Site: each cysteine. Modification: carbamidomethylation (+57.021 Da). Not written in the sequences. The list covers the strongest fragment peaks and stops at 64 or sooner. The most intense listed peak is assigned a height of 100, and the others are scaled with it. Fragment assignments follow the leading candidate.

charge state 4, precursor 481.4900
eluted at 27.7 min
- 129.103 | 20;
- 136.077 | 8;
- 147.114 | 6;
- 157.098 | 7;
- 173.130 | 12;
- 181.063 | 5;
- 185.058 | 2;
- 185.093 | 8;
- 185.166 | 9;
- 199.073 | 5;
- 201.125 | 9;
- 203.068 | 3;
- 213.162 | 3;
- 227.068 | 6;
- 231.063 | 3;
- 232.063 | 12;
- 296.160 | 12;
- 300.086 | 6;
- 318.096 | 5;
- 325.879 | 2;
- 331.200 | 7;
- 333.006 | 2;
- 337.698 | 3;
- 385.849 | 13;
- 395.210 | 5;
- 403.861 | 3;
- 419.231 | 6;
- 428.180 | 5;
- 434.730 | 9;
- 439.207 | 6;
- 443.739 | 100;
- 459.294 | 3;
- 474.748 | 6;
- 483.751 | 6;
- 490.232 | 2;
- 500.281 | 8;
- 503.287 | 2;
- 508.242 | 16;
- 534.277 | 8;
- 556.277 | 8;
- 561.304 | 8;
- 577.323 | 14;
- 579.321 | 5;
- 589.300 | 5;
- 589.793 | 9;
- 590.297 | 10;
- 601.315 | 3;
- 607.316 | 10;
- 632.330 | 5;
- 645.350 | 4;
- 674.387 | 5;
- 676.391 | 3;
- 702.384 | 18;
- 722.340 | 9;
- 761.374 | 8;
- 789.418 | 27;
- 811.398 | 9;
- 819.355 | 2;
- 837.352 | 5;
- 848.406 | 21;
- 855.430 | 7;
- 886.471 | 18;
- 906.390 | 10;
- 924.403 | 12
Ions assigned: 147.114 -> y1+, 331.200 -> y3+, 459.294 -> y4+, 702.384 -> y7+, 789.418 -> y8+, 395.210 -> y8++, 886.471 -> y9+, 443.739 -> y9++, 296.160 -> y9+++, 500.281 -> y10++, 601.315 -> y12++, 508.242 -> b4+, 607.316 -> b5+, 722.340 -> b6+, 924.403 -> b8+, 129.103 -> y1-H2O+, 157.098 -> y3-H2O++, 434.730 -> y9-H2O++, 490.232 -> b4-H2O+, 589.300 -> b5-H2O+, 819.355 -> b7-H2O+, 906.390 -> b8-H2O+, 579.321 -> a5+, 173.130 -> internal-SL-CO, 185.058 -> internal-DS-H2O, 185.093 -> internal-PS, 201.125 -> internal-SL, 203.068 -> internal-DS, 231.063 -> internal-DD, 300.086 -> internal-DDS-H2O, 318.096 -> internal-DDS, 428.180 -> internal-PSGGE, 556.277 -> internal-PSGGEK, 136.077 -> imm(Y)
Top hit: KYSEVDDSLPSGGEKPSK
Conf.: very likely
Other candidates: none in contention
Modifications: none
Molecular formula: C82H131N21O32
Theoretical neutral mass: 1921.9269 Da
Precursor error: +2.1 ppm
Share of listed intensity explained: 65%
Precursor neutral mass: 1921.931 Da

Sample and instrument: The biological source of the sample is Homo sapiens. The digest was prepared with trypsin. Fragmentation type: HCD.